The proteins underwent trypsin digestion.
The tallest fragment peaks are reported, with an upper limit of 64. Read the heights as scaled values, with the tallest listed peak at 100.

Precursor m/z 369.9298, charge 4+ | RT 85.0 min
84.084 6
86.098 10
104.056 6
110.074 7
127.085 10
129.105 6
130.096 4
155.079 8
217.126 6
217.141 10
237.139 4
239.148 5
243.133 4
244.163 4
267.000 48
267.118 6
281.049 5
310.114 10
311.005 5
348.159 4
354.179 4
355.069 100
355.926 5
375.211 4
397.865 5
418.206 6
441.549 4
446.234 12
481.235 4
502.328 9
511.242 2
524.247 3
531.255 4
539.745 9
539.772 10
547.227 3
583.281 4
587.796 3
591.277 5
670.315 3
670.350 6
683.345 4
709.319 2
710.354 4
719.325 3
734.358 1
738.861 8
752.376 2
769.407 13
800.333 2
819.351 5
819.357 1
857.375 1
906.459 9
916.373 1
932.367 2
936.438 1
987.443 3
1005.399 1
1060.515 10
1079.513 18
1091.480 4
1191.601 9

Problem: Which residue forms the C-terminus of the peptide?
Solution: Lysine, symbol K.

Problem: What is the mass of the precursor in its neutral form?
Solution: Subtract 1.00728 from the m/z and multiply the result by 4: 1475.690 Da.

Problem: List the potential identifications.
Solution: GPMIGN(deam)HVSHANNK
Reliability: 0.95

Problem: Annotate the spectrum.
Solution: imm(L/I) = 86.098, imm(H) = 110.074, a2+ = 127.085, b2+ = 155.079, int GN(deam)H = 310.114, y11+++ = 397.865, y12+++ = 441.549, y4+ = 446.234, y9++ = 511.242, y10++ = 539.745, y6+ = 670.315, y13++ = 710.354, y7-NH3+ = 752.376, y7+ = 769.407, y8+ = 906.459, y11+ = 1191.601

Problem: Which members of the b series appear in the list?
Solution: b2.